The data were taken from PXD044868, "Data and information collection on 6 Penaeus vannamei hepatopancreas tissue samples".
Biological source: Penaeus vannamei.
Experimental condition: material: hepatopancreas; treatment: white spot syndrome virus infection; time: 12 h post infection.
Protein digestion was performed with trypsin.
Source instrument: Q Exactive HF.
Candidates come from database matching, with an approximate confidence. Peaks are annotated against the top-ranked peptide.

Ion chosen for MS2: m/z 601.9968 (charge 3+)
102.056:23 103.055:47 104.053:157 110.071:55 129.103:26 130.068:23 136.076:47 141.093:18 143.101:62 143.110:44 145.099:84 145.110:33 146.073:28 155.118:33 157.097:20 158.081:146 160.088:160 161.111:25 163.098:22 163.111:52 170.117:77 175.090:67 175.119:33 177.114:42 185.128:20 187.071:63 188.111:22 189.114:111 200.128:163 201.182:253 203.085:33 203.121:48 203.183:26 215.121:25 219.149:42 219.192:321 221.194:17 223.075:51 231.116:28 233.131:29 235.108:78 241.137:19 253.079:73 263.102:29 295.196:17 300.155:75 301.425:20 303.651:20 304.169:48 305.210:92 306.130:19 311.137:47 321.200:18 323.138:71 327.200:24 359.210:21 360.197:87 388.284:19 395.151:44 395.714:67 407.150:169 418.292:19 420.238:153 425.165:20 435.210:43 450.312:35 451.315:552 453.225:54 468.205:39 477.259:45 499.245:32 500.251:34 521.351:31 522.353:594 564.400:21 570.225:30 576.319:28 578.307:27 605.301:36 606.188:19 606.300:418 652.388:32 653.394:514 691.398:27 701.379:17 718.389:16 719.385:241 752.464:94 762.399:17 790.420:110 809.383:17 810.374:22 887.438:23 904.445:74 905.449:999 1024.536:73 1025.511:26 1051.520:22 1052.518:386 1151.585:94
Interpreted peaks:
102.06 Imm-E
104.05 Imm-M
175.09 internal-MA-CO
185.13 internal-LA
187.07 internal-GE
203.09 internal-MA
203.12 internal-VM-CO
231.12 internal-VM
235.11 internal-DF-CO
263.10 internal-DF
300.16 internal-GEL
305.21 intact tag
327.20 y3++
420.24 b1+
451.32 y1+
477.26 b2+
522.35 y2+
578.31 a3+
606.30 b3+
653.39 y3+
701.38 b4-H2O+
719.39 b4+
752.46 y4+
790.42 b5+
887.44 b6-H2O+
905.45 b6+
1052.52 b7+
1151.59 b8+
Match: [+304.2054]-DGELADFVMAK[+304.2054]
Certainty: very strong
Mods: an iTRAQ 8-plex tag on the N-terminus and an iTRAQ 8-plex tag on K11; Molecular formula: C66[13C]14H130N18[15N]2O24S; Theoretical neutral mass: 1802.9698 Da; Mass error: -0.7 ppm; Share of listed intensity explained: 58%; Bond coverage: 10 of 10; Protein's organism: Penaeus vannamei; Precursor neutral mass: 1802.969 Da; Order not shown by the fragments: none